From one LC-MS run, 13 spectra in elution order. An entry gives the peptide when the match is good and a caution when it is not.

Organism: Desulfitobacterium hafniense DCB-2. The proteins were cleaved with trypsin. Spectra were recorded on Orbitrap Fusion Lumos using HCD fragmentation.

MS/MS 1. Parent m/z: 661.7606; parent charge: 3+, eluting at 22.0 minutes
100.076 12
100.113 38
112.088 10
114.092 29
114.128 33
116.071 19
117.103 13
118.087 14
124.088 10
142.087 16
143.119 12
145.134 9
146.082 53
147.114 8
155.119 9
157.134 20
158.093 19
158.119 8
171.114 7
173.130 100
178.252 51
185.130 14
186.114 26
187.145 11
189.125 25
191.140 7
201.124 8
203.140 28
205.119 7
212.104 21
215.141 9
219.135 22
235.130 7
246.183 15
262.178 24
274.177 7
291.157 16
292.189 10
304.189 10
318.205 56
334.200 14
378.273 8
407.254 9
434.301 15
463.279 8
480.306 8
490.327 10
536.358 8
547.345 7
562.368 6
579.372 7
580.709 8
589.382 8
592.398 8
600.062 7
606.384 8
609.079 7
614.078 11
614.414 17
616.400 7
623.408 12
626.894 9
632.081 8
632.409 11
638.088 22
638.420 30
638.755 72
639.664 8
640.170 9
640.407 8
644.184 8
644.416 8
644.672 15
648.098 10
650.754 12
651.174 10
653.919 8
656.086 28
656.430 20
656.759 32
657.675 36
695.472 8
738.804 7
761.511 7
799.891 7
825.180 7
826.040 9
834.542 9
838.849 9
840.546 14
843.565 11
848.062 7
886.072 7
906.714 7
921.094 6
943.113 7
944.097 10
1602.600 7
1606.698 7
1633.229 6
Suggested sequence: not identified

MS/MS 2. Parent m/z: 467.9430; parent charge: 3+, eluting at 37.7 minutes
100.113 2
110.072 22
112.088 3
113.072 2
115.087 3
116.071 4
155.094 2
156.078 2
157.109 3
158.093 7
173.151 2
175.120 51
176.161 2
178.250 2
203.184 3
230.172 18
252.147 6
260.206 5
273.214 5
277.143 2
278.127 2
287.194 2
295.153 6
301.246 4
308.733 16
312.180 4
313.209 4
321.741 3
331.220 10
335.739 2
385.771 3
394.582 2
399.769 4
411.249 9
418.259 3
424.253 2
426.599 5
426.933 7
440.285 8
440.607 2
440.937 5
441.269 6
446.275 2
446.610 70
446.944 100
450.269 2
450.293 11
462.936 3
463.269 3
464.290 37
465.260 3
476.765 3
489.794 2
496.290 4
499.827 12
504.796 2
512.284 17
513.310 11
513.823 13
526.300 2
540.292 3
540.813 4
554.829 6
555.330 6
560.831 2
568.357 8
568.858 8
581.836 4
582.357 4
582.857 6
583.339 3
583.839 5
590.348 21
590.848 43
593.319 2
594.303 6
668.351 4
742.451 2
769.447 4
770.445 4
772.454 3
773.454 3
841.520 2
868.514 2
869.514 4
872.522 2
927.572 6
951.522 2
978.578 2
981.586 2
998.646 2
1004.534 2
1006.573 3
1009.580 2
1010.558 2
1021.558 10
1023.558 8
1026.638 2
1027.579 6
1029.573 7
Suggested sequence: [TMT6plex]-M[Oxidation]K[TMT6plex]QEVHR (good)
Modified residues: a TMT 6/10/11-plex tag on the N-terminus, oxidation on M1 and a TMT 6/10/11-plex tag on K2; Formula: C54[13C]8H106N16[15N]2O16S; Precursor error: +7.7 ppm; Matched intensity: 42%; From protein: Phenylalanine--tRNA ligase alpha subunit (pheS, B8G0L8); Location: 1-7; Organism: Desulfitobacterium hafniense; Order not fixed by the main ion series: none
Marked peaks: Imm-H at 110.072, Imm-R-NH3 at 112.088, y1-H2O at 157.109, y1-NH3 at 158.093, y1 at 175.120, tag ion at 230.172, y2-NH3 at 295.153, y2 at 312.180, y3 at 411.249, p-CH4SO+++ at 446.610, p-CH4SO+++ isotope at 446.944, b4++ at 496.290, y6-NH3++ at 504.796, y6++ at 513.310, y4 at 540.292, y5 at 668.351, b4-CH4SO at 927.572, b5-CH4SO at 1026.638

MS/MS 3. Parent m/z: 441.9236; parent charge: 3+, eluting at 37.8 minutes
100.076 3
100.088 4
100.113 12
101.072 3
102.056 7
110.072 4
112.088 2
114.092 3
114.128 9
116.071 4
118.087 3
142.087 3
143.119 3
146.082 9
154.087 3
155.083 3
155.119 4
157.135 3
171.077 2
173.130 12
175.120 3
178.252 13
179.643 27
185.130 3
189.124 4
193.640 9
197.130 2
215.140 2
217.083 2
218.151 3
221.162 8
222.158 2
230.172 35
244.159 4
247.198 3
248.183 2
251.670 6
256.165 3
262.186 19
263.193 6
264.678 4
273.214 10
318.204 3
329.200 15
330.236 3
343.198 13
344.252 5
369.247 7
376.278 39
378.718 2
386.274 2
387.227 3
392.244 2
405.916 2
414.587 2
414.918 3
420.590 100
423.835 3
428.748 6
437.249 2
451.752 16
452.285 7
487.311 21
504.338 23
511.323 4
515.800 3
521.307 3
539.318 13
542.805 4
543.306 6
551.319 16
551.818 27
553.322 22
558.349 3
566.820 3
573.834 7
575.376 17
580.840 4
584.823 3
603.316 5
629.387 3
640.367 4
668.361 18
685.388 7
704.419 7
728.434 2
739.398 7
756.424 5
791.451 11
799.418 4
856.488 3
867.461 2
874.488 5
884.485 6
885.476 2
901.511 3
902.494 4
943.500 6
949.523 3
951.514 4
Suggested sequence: [TMT6plex]-RM[Oxidation]SEAQK[TMT6plex] (good)
Modified residues: a TMT 6/10/11-plex tag on the N-terminus, oxidation on M2 and a TMT 6/10/11-plex tag on K7; Formula: C49[13C]8H100N14[15N]2O17S; Precursor error: +8.1 ppm; Matched intensity: 40%; From protein: DivIVA family protein (Dhaf_4043, B8FT37); Location: 103-109; Organism: Desulfitobacterium hafniense; Order not fixed by the main ion series: none
Marked peaks: Imm-Q at 101.072, Imm-E at 102.056, Imm-R-NH3 at 112.088, b1++ at 193.640, tag ion at 230.172, y2-NH3++ at 244.159, y1 at 376.278, b1 at 386.274, y5-H2O++ at 387.227, p-CH4SO+++ at 420.590, y2-NH3 at 487.311, y2 at 504.338, y3-NH3 at 558.349, y3 at 575.376, b3-NH3 at 603.316, b4-CH4SO at 685.388, y4 at 704.419, b5-CH4SO at 756.424, y5 at 791.451, y6-CH4SO at 874.488, b6-CH4SO at 884.485

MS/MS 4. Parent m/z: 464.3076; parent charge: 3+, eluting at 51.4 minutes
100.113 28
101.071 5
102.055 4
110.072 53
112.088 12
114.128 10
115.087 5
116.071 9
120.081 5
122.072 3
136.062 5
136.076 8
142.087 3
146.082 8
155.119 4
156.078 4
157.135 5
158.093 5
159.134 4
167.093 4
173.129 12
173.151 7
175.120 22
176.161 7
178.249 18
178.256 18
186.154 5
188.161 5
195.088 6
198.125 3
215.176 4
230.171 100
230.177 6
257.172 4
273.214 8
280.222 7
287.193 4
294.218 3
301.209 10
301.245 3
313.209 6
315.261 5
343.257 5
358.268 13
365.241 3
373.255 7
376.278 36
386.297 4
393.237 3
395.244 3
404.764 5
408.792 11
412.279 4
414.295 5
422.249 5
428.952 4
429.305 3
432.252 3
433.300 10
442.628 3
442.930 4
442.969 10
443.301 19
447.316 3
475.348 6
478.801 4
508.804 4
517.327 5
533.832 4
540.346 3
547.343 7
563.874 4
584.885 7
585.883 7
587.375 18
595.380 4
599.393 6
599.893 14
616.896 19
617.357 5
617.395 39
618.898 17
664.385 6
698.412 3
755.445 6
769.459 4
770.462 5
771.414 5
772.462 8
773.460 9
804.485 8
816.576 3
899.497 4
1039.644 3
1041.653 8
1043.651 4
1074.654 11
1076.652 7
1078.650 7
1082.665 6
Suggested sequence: [TMT6plex]-K[TMT6plex]TGVNGK[TMT6plex] (tentative)
Marked peaks: tag ion at 230.171, b1++ at 294.218, y1-H2O at 358.268, b3++ at 373.255, y1 at 376.278, y2 at 433.300, y3 at 547.343, y6 at 804.485

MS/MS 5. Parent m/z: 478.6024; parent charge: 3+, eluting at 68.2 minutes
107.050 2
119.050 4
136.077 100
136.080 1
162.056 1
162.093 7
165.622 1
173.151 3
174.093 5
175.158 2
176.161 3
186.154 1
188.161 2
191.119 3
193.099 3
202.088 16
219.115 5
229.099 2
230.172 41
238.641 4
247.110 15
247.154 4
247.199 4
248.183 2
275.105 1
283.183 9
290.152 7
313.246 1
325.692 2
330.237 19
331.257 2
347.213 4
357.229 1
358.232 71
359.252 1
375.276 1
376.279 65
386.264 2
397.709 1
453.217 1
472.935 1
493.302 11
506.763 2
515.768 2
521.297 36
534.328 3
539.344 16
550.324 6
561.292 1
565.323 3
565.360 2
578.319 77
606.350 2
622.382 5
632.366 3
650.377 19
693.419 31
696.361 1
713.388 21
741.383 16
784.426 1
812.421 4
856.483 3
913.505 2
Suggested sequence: unknown

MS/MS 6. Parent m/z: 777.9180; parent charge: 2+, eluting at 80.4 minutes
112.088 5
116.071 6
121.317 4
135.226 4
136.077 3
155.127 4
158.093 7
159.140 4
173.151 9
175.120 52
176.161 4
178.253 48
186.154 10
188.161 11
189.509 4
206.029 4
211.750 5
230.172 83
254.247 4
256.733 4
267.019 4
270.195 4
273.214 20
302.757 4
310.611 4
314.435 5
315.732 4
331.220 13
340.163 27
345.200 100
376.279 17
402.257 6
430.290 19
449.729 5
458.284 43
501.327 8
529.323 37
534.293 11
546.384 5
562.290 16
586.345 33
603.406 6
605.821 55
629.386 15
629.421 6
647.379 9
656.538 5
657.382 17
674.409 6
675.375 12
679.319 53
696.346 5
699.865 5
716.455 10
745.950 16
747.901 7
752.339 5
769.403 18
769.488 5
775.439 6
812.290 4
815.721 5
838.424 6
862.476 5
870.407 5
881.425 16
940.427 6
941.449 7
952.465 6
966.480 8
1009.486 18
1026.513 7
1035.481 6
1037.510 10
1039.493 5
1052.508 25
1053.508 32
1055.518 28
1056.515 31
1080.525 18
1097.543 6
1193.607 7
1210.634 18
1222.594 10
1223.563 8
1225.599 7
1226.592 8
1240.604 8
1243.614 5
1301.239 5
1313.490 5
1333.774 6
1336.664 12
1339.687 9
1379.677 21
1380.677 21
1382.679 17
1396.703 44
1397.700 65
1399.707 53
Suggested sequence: no peptide assigned

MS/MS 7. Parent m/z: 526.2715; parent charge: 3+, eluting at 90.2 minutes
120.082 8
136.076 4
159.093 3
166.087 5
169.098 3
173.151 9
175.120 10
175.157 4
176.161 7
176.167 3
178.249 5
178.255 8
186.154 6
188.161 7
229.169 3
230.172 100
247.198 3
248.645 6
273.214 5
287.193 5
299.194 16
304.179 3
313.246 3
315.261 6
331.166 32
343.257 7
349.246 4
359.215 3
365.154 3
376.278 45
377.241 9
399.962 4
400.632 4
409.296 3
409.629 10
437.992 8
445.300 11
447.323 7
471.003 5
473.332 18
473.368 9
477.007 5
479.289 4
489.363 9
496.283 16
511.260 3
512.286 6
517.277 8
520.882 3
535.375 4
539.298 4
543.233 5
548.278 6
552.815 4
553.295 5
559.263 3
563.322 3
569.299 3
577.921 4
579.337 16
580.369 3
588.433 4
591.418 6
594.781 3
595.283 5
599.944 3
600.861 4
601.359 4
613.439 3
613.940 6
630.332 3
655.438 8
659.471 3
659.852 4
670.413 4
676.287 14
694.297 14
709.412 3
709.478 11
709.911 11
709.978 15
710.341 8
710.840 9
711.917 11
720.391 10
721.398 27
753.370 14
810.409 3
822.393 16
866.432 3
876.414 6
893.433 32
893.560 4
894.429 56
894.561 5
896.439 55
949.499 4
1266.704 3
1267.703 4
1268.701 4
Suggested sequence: no reliable match

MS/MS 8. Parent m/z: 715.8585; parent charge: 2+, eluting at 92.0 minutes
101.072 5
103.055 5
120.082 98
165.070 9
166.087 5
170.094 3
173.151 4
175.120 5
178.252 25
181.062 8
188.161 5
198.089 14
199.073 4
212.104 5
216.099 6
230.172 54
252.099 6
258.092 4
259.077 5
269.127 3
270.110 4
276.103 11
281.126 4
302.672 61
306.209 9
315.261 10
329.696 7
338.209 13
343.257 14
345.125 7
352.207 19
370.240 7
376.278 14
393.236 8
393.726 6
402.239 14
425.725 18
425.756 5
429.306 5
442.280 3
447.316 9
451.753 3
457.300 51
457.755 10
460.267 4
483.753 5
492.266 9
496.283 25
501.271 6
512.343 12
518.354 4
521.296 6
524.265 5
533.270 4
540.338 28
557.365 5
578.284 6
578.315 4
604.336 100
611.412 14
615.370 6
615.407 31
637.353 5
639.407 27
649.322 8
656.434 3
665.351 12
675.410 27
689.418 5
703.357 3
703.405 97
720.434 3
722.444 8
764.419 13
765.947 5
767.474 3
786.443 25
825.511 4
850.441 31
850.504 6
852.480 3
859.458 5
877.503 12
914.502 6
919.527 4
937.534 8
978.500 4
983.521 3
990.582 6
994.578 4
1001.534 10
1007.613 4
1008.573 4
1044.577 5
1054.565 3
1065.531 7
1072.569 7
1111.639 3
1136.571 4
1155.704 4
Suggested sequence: no peptide assigned
Part of the spectrum fits: [TMT6plex]-IGGTGPLTGGAAIYGNAAK[TMT6plex] (3+), giving y1 at 376.278, y2 at 447.316, b3 at 457.300, y3 at 518.354, b5 at 615.370, y5 at 689.418, y6 at 852.480

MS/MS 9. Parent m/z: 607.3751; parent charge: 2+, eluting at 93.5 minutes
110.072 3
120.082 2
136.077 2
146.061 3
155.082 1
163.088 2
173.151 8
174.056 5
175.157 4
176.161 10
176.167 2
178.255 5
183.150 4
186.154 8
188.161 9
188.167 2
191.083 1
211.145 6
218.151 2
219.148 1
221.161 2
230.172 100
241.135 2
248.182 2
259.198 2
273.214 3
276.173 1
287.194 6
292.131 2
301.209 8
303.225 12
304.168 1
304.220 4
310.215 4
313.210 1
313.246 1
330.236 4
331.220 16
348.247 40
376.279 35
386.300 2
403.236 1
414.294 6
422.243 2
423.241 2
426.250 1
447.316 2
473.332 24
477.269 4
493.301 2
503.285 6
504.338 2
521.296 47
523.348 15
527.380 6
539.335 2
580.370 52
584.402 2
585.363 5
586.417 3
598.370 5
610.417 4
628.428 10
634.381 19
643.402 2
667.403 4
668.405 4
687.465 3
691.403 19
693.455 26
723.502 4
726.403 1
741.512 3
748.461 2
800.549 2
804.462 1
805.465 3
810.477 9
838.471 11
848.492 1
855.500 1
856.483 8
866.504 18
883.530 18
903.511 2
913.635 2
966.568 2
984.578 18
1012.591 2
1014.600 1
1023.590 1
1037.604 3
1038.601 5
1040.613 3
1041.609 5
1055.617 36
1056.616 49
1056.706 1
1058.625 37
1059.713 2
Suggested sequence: no peptide assigned
Part of the spectrum fits: [TMT6plex]-AILTIPK[TMT6plex] (2+), giving y1 at 376.279, b2 at 414.294, y2 at 473.332, y3 at 586.417, b4 at 628.428, y4 at 687.465, b5 at 741.512, y5 at 800.549

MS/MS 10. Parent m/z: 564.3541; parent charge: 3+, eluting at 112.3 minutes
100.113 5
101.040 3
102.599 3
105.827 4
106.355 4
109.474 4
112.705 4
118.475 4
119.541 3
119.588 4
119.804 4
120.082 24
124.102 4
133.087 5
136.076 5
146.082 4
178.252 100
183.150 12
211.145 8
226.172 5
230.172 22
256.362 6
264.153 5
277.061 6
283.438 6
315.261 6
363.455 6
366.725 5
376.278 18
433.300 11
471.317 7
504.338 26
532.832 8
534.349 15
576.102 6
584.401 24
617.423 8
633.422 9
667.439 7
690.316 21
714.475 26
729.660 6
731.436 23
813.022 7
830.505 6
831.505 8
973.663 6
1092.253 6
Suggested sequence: unidentified

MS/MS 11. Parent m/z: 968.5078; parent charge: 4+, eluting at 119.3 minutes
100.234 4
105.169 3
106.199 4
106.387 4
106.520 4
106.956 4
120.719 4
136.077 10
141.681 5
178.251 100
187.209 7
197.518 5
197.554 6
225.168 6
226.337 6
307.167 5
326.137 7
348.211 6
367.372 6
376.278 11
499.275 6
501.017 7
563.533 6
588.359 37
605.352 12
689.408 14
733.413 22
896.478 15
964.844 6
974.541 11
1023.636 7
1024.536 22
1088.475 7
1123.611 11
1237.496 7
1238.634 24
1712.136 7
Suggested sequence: [TMT6plex]-IFDQYQVDITNSALANNVEFQTGVGDITPDK[TMT6plex] (good)
Modified residues: a TMT 6/10/11-plex tag on the N-terminus and a TMT 6/10/11-plex tag on K31; Formula: C166[13C]8H270N40[15N]2O57; Precursor error: +7.5 ppm; Matched intensity: 44%; From protein: Putative cell wall binding repeat 2-containing protein (Dhaf_4483, B8FWI6); Location: 428-458; Organism: Desulfitobacterium hafniense; Order not fixed by the main ion series: I1-D3, I9-V24, G25-I27, P29-D30
Marked peaks: Imm-Y at 136.077, y1 at 376.278, y3 at 588.359, b3 at 605.352, y4 at 689.408, b4 at 733.413, b5 at 896.478, y7 at 974.541, b6 at 1024.536, b7 at 1123.611, b8 at 1238.634

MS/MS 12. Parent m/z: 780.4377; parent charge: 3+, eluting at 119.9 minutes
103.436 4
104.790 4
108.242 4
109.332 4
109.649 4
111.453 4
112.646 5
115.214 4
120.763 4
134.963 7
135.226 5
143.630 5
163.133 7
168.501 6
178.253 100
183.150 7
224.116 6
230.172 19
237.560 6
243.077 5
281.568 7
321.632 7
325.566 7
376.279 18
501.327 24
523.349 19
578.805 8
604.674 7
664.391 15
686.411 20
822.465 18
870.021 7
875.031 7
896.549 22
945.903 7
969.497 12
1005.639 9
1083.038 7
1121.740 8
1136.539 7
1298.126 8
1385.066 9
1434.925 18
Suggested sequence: [TMT6plex]-SLAYTGM[Oxidation]LTM[Oxidation]LPLYFK[TMT6plex] (firm)
Modified residues: a TMT 6/10/11-plex tag on the N-terminus, oxidation on M7, oxidation on M10 and a TMT 6/10/11-plex tag on K16; Formula: C104[13C]8H177N19[15N]2O28S2; Precursor error: +8.1 ppm; Matched intensity: 35%; From protein: Major facilitator superfamily MFS_1 (Dhaf_0817, B8FWZ4); Location: 230-245; Organism: Desulfitobacterium hafniense; Order not fixed by the main ion series: S1-A3, T5-G6, L8-L11, P12-L13
Marked peaks: tag ion at 230.172, y1 at 376.279, b3 at 501.327, y2 at 523.349, b4 at 664.391, y3 at 686.411, b6 at 822.465, y5 at 896.549, b7 at 969.497

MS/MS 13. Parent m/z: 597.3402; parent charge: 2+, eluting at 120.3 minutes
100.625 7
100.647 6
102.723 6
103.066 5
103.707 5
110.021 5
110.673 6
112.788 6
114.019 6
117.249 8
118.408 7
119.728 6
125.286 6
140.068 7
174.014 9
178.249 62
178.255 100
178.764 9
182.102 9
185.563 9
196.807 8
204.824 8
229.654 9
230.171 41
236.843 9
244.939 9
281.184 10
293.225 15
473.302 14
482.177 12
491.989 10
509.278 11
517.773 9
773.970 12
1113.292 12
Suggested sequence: unidentified